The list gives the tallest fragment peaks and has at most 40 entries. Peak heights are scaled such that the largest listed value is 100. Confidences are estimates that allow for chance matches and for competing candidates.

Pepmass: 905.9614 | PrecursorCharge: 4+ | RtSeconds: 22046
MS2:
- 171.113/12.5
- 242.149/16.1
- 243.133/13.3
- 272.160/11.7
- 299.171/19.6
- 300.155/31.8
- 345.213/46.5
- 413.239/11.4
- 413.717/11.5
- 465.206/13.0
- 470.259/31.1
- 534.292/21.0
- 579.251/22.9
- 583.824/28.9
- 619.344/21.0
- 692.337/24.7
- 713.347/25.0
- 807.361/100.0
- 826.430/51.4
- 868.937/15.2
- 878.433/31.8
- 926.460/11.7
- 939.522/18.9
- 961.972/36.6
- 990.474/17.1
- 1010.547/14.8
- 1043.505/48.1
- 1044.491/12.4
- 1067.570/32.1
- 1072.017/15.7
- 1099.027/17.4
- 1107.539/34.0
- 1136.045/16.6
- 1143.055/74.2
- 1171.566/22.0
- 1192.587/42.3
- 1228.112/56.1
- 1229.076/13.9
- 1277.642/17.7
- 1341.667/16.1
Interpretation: (cam)-LEIGQDLIQVAVAQYADTVRPEFYFNTHPTK
Confidence: weak
Runners-up: LE(cam)IGQDLIQVAVAQYADTVRPEFYFNTHPTK (very weak); LEIGQD(cam)LIQVAVAQYADTVRPEFYFNTHPTK (very weak)
Species: Homo sapiens
Observed mass: 3619.816 Da
Matched peaks, assuming the first: 171.113 [b1], 242.149 [internal IQ], 243.133 [internal EI], 272.160 [a2], 299.171 [internal IGQ], 300.155 [b2], 345.213 [y3], 413.239 [b3], 413.717 [y7-H2O^2], 470.259 [b4], 713.347 [b6], 826.430 [b7], 868.937 [y14^2], 926.460 [y15^2], 939.522 [b8], 961.972 [y16^2], 990.474 [y8-NH3], 1043.505 [y17^2], 1067.570 [b9], 1099.027 [y18-NH3^2], 1107.539 [y18^2], 1143.055 [y19^2], 1192.587 [y20^2], 1228.112 [y21^2], 1277.642 [y22^2], 1341.667 [y23^2]

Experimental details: This sample is of Homo sapiens origin. The sample: strain: adipose tissue-derived mesenchymal stem cells (passage 4); material: small extracellular vesicles from culture supernatant; treatment: interferon gamma pre-conditioning; medium: serum-free advanced DMEM with GlutaMAX; time: 48 h conditioning; extract: ultracentrifugation-enriched small extracellular vesicles, tryptic digest. Proteolysis: trypsin. Note that the instrument was Q Exactive HF.